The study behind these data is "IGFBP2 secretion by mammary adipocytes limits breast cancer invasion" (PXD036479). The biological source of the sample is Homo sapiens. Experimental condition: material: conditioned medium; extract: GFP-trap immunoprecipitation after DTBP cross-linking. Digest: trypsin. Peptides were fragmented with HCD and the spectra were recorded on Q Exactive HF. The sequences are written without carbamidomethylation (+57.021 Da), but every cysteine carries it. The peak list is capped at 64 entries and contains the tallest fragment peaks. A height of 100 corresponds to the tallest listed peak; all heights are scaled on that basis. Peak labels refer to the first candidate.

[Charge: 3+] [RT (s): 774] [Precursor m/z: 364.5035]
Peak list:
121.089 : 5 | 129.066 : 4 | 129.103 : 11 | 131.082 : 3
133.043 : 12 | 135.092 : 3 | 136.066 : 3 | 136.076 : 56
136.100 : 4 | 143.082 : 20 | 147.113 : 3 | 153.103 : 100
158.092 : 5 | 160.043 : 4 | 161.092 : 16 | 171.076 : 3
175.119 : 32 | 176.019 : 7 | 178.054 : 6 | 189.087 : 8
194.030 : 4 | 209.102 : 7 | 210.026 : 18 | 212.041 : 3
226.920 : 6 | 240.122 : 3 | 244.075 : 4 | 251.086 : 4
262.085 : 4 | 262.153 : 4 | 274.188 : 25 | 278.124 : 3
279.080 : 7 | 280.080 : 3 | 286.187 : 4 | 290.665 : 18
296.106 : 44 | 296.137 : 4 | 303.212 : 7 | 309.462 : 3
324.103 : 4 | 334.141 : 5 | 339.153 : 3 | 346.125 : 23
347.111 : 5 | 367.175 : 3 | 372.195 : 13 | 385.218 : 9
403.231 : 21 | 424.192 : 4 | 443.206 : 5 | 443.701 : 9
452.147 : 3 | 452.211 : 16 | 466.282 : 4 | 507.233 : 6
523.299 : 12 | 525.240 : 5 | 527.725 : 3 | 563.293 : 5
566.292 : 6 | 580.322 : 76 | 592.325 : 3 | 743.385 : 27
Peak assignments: 133.04 -> immonium C(cam), 136.08 -> immonium Y, 158.09 -> y1-17, 161.09 -> a2, 171.08 -> b2-18, 175.12 -> y1, 189.09 -> b2, 244.08 -> internal TC-18, 262.09 -> internal TC, 262.15 -> y4^2+, 286.19 -> y2-17, 290.67 -> y5^2+, 296.11 -> internal CY-28, 303.21 -> y2, 324.10 -> internal CY, 372.20 -> y6^2+, 443.70 -> y7-17^2+, 452.21 -> y7^2+, 466.28 -> y3, 523.30 -> y4, 563.29 -> y5-17, 580.32 -> y5, 743.39 -> y6
Candidate: STCYGGYKR
Estimated probability: 0.99
Elemental formula: C46H70N14O15S; Calculated mass: 1090.4866 Da; Intensity explained: 51%; Backbone bonds with an ion: 7 of 8; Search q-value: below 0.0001; From protein: Fibrillin-1 (FBN1, P35555); Position in protein: 659-667; Organism: Homo sapiens; Neutral mass: 1090.489 Da; Stretches of unproven order: S1-T2